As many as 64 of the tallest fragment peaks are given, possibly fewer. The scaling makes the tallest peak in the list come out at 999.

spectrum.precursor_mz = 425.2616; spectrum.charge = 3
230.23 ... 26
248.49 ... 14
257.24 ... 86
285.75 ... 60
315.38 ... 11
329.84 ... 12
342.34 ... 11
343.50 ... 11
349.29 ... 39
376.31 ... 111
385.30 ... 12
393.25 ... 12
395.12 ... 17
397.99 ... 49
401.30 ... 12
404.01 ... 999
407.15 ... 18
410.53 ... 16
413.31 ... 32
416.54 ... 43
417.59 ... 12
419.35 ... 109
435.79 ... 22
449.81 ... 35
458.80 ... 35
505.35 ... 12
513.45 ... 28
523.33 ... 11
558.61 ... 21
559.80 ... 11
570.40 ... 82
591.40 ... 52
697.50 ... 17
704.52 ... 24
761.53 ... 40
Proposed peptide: (+229.16)-IM(+15.99)TLGHK(+229.16)
ID confidence: 0.99
Chemical formula: C51[13C]8H102N12[15N]2O14S; Intensity explained: 30%; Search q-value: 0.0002; From protein: Kinesin-like protein KIF3A (KIF3A, Q9Y496); Neutral mass: 1272.763 Da
Fragment ions:
ion	m/z
y1	376.31
p-H2O^3	419.35
y2^2	257.24
y3	570.40
y3^2	285.75
b3	591.40
b5	761.53
b6^2	449.81
y2	513.45
b4	704.52

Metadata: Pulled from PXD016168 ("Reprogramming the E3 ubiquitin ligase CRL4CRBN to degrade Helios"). The sample comes from Homo sapiens. Sample conditions: run type: fraction series; strain: Jurkat; material: cells; health: T-cell acute lymphoblastic leukemia cell line; time: 4 hours; tmt channels: vehicle (DMSO) x3, ALV1 1 µM, ALV2 1 µM; fraction: 14. For digestion, trypsin was used. Fragmentation by CID; spectra measured on Orbitrap Fusion Lumos. MS2 resolution: low (0.5 m/z tolerance).